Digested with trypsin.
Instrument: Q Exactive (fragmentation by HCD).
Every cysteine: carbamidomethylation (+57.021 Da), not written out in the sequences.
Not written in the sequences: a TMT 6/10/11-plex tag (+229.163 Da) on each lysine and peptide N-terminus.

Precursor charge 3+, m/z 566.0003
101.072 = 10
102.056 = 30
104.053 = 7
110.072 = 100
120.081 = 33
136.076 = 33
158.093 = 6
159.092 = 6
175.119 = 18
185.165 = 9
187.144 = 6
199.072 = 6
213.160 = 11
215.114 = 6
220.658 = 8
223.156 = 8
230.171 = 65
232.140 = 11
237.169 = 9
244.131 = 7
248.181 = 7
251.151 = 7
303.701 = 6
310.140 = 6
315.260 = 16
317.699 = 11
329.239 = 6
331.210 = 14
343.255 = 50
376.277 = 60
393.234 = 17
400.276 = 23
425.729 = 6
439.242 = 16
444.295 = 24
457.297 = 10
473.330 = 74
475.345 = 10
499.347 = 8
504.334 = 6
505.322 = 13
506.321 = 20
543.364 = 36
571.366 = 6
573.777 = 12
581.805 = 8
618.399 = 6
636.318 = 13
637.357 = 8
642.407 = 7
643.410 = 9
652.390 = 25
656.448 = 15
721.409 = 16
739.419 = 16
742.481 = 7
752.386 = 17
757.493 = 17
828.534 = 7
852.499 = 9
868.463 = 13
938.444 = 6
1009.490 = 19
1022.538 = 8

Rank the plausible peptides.
1) IPPDSEATLVLVGR, confident, 99%

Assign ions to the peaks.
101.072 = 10 ?
102.056 = 30 immonium E
104.053 = 7 ?
110.072 = 100 ?
120.081 = 33 ?
136.076 = 33 ?
158.093 = 6 y1-17
159.092 = 6 ?
175.119 = 18 y1
185.165 = 9 ?
187.144 = 6 ?
199.072 = 6 ?
213.160 = 11 ?
215.114 = 6 y2-17
220.658 = 8 ?
223.156 = 8 ?
230.171 = 65 intact tag
232.140 = 11 y2
237.169 = 9 ?
244.131 = 7 ?
248.181 = 7 ?
251.151 = 7 ?
303.701 = 6 ?
310.140 = 6 int(PPD)
315.260 = 16 a1
317.699 = 11 ?
329.239 = 6 ?
331.210 = 14 y3
343.255 = 50 b1
376.277 = 60 ?
393.234 = 17 ?
400.276 = 23 ?
425.729 = 6 ?
439.242 = 16 ?
444.295 = 24 y4
457.297 = 10 ?
473.330 = 74 ?
475.345 = 10 ?
499.347 = 8 ?
504.334 = 6 ?
505.322 = 13 ?
506.321 = 20 ?
543.364 = 36 y5
571.366 = 6 ?
573.777 = 12 ?
581.805 = 8 ?
618.399 = 6 ?
636.318 = 13 ?
637.357 = 8 ?
642.407 = 7 ?
643.410 = 9 ?
652.390 = 25 b4
656.448 = 15 y6
721.409 = 16 b5-18
739.419 = 16 b5
742.481 = 7 ?
752.386 = 17 ?
757.493 = 17 y7
828.534 = 7 y8
852.499 = 9 ?
868.463 = 13 b6
938.444 = 6 ?
1009.490 = 19 ?
1022.538 = 8 b8-18

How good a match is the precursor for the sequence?
The calculated m/z equals 565.9996; accordingly, the error equals +1.2 ppm.

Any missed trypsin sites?
Zero missed sites.